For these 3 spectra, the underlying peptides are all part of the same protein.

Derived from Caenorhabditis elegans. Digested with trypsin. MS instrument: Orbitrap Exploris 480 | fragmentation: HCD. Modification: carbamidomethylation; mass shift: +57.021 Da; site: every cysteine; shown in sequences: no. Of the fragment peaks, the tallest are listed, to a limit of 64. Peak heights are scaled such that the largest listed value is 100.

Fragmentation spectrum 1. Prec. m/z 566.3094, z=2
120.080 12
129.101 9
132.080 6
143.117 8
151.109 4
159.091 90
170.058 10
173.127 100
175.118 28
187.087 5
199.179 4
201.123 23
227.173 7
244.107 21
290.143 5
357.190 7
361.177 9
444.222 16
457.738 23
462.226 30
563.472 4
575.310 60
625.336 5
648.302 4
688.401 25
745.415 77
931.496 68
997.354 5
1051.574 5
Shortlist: {"SIWGILTADR": 0.99}
Annotation:
m/z 159.09: immonium W
m/z 173.13: a2
m/z 175.12: y1
m/z 199.18: int(IL-CO)
m/z 201.12: b2
m/z 227.17: int(IL)
m/z 244.11: int(WG)
m/z 290.14: y2
m/z 357.19: int(IWG)
m/z 361.18: y3
m/z 444.22: b4
m/z 457.74: y8-NH3++
m/z 462.23: y4
m/z 575.31: y5
m/z 688.40: y6
m/z 745.42: y7
m/z 931.50: y8

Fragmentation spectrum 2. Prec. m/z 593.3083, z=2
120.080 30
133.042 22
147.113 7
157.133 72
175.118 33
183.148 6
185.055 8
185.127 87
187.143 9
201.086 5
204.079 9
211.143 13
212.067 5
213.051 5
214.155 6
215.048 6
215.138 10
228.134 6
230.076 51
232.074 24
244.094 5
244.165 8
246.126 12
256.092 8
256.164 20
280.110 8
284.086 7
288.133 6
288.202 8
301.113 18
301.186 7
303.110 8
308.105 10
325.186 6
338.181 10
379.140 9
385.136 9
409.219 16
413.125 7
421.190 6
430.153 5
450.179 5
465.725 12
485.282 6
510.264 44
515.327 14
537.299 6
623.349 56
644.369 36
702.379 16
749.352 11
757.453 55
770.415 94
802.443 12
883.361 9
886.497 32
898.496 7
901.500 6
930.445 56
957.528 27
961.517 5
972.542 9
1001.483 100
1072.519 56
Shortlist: {"IAACFLTAYR": 0.99}
Annotation:
m/z 120.08: immonium F
m/z 133.04: immonium C(cam)
m/z 157.13: a2
m/z 175.12: y1
m/z 185.13: b2
m/z 187.14: int(LT-CO)
m/z 204.08: int(AC-CO)
m/z 215.14: int(LT)
m/z 232.07: int(AC)
m/z 256.16: b3
m/z 280.11: int(CF-CO)
m/z 303.11: int(AAC)
m/z 308.11: int(CF)
m/z 338.18: y2
m/z 379.14: int(ACF)
m/z 409.22: y3
m/z 421.19: int(CFL)
m/z 450.18: int(AACF)
m/z 465.73: y7++
m/z 510.26: y4
m/z 623.35: y5
m/z 770.42: y6
m/z 930.45: y7
m/z 1001.48: y8
m/z 1072.52: y9

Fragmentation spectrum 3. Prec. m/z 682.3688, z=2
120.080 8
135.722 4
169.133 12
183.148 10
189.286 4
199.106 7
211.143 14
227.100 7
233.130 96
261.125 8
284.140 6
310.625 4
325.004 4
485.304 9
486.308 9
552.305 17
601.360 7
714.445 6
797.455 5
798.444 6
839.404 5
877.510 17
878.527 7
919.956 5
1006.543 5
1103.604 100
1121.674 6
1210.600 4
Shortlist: {"M[Oxidation]IPEYLEAILR": 0.99}
Annotation:
m/z 183.15: int(IP-CO)
m/z 199.11: int(PE-CO)
m/z 211.14: int(IP)
m/z 227.10: int(PE)
m/z 233.13: a2
m/z 261.13: b2
m/z 552.31: y9++
m/z 601.36: y5
m/z 714.45: y6
m/z 877.51: y7
m/z 1006.54: y8
m/z 1103.60: y9

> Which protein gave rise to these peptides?
Proteasome component Ecm29 N-terminal domain-containing protein (ecps-1, Q18983).